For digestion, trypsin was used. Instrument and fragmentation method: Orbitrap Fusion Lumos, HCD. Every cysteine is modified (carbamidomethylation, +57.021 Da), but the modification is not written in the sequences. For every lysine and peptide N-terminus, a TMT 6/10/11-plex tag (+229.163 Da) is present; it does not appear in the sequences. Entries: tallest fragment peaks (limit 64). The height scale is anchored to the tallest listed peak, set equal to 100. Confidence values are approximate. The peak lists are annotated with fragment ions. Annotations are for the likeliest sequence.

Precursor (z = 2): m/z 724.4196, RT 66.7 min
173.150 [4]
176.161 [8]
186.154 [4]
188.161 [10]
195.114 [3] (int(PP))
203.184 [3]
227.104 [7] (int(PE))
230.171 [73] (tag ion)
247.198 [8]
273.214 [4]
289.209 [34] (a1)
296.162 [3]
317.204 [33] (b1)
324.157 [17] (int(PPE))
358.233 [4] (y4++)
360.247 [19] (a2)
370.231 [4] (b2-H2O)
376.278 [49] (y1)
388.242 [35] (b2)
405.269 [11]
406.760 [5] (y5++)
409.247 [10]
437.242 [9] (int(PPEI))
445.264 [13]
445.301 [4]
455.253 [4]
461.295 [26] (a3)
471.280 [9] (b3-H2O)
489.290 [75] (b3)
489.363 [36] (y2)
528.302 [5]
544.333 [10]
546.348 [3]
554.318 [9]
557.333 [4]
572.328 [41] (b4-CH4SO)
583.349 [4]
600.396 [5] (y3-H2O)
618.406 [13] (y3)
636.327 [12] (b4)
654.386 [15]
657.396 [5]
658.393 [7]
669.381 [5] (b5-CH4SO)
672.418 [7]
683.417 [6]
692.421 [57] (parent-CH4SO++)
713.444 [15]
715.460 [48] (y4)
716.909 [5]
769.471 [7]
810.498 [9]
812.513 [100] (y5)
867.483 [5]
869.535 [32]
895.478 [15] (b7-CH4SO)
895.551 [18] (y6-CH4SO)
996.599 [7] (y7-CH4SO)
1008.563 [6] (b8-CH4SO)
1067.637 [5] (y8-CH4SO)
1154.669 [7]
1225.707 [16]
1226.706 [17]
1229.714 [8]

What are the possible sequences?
{"SATM(+15.99)PPEIK": "99%"}

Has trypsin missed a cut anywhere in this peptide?
None present.